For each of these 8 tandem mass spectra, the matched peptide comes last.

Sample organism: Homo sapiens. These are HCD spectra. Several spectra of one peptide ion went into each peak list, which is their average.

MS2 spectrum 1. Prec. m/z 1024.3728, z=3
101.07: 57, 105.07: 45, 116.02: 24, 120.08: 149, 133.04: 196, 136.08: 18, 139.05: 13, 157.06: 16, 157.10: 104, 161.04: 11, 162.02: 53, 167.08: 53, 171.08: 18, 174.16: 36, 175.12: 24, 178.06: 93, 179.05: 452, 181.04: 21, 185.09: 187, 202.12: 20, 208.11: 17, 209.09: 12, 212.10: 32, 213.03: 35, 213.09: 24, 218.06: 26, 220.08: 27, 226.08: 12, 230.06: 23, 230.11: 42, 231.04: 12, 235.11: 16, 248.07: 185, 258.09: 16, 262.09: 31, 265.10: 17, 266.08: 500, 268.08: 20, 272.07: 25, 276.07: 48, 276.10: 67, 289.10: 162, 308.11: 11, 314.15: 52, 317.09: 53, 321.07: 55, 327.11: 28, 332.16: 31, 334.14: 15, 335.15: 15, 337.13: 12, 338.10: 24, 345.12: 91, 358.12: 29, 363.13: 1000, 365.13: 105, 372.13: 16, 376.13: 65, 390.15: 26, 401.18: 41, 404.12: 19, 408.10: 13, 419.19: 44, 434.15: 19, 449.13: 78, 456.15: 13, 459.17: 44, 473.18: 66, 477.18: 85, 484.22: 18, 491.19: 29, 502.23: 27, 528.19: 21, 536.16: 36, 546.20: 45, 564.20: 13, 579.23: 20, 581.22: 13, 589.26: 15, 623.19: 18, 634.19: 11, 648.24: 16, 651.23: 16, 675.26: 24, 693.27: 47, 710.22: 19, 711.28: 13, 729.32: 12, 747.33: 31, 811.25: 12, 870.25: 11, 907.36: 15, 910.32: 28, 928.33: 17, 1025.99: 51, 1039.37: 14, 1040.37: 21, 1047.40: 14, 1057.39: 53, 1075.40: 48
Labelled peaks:
179.05,y1
266.08,y2
363.13,y3
491.19,y4
651.23,y5
811.25,y6
248.07,b2
376.13,b3
477.18,b4
564.20,b5
711.28,b6
928.33,b8
1075.40,b9
161.04,y1-H2O
345.12,y3-H2O
473.18,y4-H2O
634.19,y5-NH3
230.06,b2-H2O
358.12,b3-H2O
459.17,b4-H2O
546.20,b5-H2O
693.27,b6-H2O
910.32,b8-H2O
1057.39,b9-H2O
220.08,a2
1047.40,a9
157.10,internal-PS-CO
167.08,internal-PS-H2O
185.09,internal-PS
202.12,internal-QT-CO
212.10,internal-QT-H2O
218.06,internal-C(cam)G
230.11,internal-QT
235.11,internal-SF
262.09,internal-TC(cam)
289.10,internal-C(cam)Q
308.11,internal-FC(cam)
314.15,internal-FPS-H2O
321.07,internal-C(cam)C(cam)
332.16,internal-FPS
365.13,internal-FC(cam)G
372.13,internal-C(cam)QT-H2O
390.15,internal-C(cam)QT
408.10,internal-SC(cam)C(cam)
419.19,internal-PSFS
449.13,internal-C(cam)C(cam)Q
536.16,internal-SC(cam)C(cam)Q
101.07,immonium Q
120.08,immonium F
133.04,immonium C(cam)
Putative peptide: SC(cam)QTSFC(cam)GFPSFSTSGTC(cam)SSSC(cam)C(cam)QPSC(cam)
Conf.: 0.99
Other possibilities: none found
Protein's organism: Homo sapiens

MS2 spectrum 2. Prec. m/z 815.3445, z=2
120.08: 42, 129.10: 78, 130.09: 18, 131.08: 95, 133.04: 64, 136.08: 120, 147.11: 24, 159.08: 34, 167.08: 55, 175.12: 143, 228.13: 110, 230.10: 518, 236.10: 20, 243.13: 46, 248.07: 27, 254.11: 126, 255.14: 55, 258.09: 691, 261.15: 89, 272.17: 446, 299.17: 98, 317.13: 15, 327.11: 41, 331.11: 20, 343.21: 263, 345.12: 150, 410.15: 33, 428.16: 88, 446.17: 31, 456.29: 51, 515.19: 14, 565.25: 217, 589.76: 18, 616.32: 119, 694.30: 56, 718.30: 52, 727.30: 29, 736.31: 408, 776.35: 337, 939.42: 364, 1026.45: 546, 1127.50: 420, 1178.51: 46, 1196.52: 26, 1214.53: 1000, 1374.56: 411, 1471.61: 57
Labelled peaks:
175.12,y1
272.17,y2
343.21,y3
456.29,y4
616.32,y5
776.35,y6
939.42,y7
1026.45,y8
1127.50,y9
1214.53,y10
1374.56,y11
1471.61,y12
736.31,y12 2+
159.08,b2
255.14,y2-NH3
1196.52,y10-H2O
727.30,y12-H2O 2+
131.08,a2
228.13,a3
230.10,internal-PC(cam)-CO
248.07,internal-C(cam)S
258.09,internal-PC(cam)
327.11,internal-PC(cam)S-H2O
345.12,internal-PC(cam)S
446.17,internal-PC(cam)ST
133.04,immonium C(cam)
136.08,immonium Y
Putative peptide: SAPC(cam)STSYC(cam)C(cam)LAPR
Conf.: 0.99
Other possibilities: none found
Protein's organism: Homo sapiens

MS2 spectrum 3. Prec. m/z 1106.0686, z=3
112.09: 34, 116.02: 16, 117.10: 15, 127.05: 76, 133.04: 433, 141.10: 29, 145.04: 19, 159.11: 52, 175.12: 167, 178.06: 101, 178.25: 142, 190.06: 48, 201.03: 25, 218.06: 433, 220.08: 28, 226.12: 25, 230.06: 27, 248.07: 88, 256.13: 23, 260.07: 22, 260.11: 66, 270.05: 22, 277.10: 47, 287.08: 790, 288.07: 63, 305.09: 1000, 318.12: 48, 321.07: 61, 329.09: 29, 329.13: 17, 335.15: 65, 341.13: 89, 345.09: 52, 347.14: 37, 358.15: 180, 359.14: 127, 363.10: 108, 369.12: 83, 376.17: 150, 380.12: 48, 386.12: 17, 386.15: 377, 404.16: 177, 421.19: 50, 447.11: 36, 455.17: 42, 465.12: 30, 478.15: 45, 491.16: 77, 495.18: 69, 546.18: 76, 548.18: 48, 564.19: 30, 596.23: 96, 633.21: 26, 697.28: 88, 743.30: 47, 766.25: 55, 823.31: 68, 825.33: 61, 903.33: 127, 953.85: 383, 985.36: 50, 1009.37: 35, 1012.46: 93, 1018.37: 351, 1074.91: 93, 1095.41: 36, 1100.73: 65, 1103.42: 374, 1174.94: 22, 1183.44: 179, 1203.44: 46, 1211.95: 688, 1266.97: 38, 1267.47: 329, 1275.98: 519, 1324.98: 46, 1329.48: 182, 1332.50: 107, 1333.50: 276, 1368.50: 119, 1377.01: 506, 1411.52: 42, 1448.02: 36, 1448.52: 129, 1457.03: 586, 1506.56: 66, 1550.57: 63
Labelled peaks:
175.12,y1
335.15,y2
495.18,y3
596.23,y4
697.28,y5
825.33,y6
985.36,y7
1329.48,y10
743.30,y11 2+
823.31,y12 2+
903.33,y13 2+
953.85,y14 2+
1018.37,y15 2+
1074.91,y16 2+
1103.42,y17 2+
1183.44,y18 2+
1211.95,y19 2+
1275.98,y20 2+
1333.50,y21 2+
1377.01,y22 2+
1457.03,y23 2+
1506.56,y24 2+
218.06,b2
305.09,b3
404.16,b4
564.19,b5
766.25,b7
1411.52,b24 2+
318.12,y2-NH3
478.15,y3-NH3
1009.37,y15-H2O 2+
1203.44,y19-NH3 2+
1266.97,y20-H2O 2+
1267.47,y20-NH3 2+
1324.98,y21-NH3 2+
1368.50,y22-NH3 2+
1448.02,y23-H2O 2+
1448.52,y23-NH3 2+
287.08,b3-H2O
386.15,b4-H2O
546.18,b5-H2O
633.21,b6-H2O
133.04,a1
190.06,a2
277.10,a3
376.17,a4
220.08,internal-C(cam)S-CO
230.06,internal-C(cam)S-H2O
248.07,internal-C(cam)S
260.11,internal-VC(cam)
321.07,internal-C(cam)C(cam)
329.13,internal-SVC(cam)-H2O
345.09,internal-C(cam)SD-H2O
347.14,internal-SVC(cam)
363.10,internal-C(cam)SD
491.16,internal-C(cam)SDQ
112.09,immonium R-NH3
Putative peptide: C(cam)GSVC(cam)SDQGC(cam)GLETC(cam)C(cam)RPSC(cam)C(cam)QTTC(cam)C(cam)R
Conf.: 0.99
Other possibilities: none found
Protein's organism: Homo sapiens

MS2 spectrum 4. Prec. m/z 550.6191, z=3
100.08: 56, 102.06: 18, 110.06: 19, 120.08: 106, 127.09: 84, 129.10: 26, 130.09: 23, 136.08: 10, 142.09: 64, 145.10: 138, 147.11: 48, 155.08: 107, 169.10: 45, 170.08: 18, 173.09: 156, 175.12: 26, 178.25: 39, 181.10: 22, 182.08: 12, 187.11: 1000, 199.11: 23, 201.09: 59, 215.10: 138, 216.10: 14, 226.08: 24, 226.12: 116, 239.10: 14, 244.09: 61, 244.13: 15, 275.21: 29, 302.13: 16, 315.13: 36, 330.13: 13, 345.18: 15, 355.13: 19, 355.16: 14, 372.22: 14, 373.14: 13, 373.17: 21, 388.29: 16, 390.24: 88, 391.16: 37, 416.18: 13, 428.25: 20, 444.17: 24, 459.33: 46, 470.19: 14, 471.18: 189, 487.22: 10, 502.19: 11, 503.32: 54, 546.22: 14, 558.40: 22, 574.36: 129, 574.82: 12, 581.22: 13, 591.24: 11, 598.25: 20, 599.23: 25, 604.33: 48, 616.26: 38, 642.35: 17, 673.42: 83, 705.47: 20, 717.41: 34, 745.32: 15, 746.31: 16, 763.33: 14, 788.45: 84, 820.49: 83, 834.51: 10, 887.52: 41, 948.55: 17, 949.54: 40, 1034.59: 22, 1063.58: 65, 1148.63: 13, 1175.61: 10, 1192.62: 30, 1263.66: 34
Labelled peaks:
147.11,y1
275.21,y2
388.29,y3
459.33,y4
558.40,y5
705.47,y6
834.51,y7
948.55,y8
1148.63,y10
574.82,y10 2+
129.10,y1-H2O
130.09,y1-NH3
102.06,immonium E
120.08,immonium F
Putative peptide: C(cam)RANAENEFVALKK
Conf.: 0.90
Other possibilities: none found
Protein's organism: Homo sapiens

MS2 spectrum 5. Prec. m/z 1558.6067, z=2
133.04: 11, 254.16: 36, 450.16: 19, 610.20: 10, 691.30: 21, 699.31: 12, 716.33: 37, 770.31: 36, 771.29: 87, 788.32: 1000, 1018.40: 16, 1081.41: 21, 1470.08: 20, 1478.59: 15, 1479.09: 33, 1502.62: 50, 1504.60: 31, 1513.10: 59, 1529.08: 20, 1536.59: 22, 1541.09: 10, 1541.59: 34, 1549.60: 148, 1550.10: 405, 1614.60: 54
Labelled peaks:
450.16,y4
610.20,y5
1081.41,y9
1614.60,y13
254.16,b2
788.32,b6
1502.62,b12
1018.40,b16 2+
770.31,b6-H2O
771.29,b6-NH3
1549.60,p-H2O 2+
1550.10,p-NH3 2+
133.04,immonium C(cam)
Putative peptide: RPVC(cam)C(cam)DPC(cam)SLQEGC(cam)C(cam)RPITC(cam)C(cam)PSSC(cam)
Conf.: 0.90
Other possibilities: none found

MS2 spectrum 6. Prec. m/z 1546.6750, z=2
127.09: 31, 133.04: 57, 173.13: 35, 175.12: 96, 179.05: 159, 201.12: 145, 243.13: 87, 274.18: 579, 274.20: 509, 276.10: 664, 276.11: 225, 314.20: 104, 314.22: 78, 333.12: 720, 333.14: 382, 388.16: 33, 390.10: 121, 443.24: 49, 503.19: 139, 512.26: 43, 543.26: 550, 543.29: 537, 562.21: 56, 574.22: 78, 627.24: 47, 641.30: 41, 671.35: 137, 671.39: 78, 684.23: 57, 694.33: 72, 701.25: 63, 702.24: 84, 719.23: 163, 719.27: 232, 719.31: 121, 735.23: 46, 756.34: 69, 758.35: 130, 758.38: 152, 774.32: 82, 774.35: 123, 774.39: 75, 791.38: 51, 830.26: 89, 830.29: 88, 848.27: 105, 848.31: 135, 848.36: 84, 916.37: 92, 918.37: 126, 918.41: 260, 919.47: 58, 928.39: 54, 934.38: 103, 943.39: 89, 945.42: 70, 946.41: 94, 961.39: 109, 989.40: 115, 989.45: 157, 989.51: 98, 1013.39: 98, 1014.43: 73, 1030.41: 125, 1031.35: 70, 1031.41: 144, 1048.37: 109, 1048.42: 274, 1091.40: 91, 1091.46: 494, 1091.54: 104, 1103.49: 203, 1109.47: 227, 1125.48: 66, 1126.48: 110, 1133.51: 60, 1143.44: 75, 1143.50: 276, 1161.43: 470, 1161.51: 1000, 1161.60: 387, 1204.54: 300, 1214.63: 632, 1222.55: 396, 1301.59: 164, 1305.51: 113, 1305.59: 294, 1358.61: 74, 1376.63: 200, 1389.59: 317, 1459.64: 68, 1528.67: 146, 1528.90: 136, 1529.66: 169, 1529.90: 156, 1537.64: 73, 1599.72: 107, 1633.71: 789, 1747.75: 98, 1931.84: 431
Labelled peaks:
179.05,y1
276.10,y2
543.26,y5
671.35,y6
758.38,y7
918.41,y8
989.45,y9
1103.49,y10
1204.54,y11
1305.59,y12
1376.63,y13
1633.71,y15
1747.75,y16
1931.84,y18
201.12,b2
774.35,b7
934.38,b8
1048.42,b9
1161.51,b10
1459.64,b13
1358.61,y13-H2O
756.34,b7-H2O
916.37,b8-H2O
1030.41,b9-H2O
1143.50,b10-H2O
173.13,a2
1133.51,a10
243.13,internal-LE
333.12,internal-C(cam)AT
388.16,internal-C(cam)NL
390.10,internal-DC(cam)N
443.24,internal-LLES
503.19,internal-DC(cam)NL
133.04,immonium C(cam)
1031.41,b9-H2O isotope
Putative peptide: SLLESEDC(cam)NLPSNPC(cam)ATTNAC(cam)SKPIGPC(cam)
Conf.: 0.99
Other possibilities: none found
Protein's organism: Homo sapiens

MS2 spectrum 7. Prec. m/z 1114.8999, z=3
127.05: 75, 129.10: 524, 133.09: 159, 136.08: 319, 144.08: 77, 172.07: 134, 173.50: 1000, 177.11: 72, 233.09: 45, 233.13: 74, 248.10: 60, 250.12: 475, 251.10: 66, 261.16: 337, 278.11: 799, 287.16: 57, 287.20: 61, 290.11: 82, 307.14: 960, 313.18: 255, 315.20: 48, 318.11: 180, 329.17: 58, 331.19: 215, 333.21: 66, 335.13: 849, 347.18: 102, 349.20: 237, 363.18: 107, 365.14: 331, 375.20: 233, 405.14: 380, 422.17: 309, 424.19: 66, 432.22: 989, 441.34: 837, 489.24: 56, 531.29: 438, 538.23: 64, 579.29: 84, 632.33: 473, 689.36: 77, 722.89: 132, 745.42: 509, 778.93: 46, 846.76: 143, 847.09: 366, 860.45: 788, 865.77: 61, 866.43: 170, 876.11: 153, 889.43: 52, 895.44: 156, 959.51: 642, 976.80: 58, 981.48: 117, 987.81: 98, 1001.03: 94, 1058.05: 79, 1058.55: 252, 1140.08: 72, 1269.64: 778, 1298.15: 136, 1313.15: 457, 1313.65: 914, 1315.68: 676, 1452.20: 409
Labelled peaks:
261.16,y2
375.20,y3
432.22,y4
531.29,y5
632.33,y6
745.42,y7
860.45,y8
959.51,y9
1315.68,y12
778.93,y14 2+
1001.03,y18 2+
1058.05,y19 2+
1269.64,y22 2+
1313.15,y23 2+
313.18,b3
129.10,y1-H2O
365.14,internal-NYS
424.19,internal-PYY
538.23,internal-PYYN
136.08,immonium Y
1313.65,y23 2+ isotope
Putative peptide: AIQKNYSPYYNTIDDLKDQIVDLTVGNNK
Conf.: 0.99
Other possibilities: none found
Protein's organism: Homo sapiens

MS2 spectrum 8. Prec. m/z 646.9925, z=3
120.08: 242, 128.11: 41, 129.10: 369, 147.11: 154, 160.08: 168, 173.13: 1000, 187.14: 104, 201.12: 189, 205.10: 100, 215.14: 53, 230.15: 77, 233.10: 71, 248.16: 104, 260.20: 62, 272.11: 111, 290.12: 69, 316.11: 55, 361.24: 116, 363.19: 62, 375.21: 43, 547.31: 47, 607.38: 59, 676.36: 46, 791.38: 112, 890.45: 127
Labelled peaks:
248.16,y2
361.24,y3
547.31,y4
676.36,y5
791.38,y6
890.45,y7
230.15,y2-H2O
120.08,immonium F
Putative peptide: LM(ox)EQKFQQVDEWLKT
Conf.: 0.90
Other possibilities: none found
Protein's organism: Homo sapiens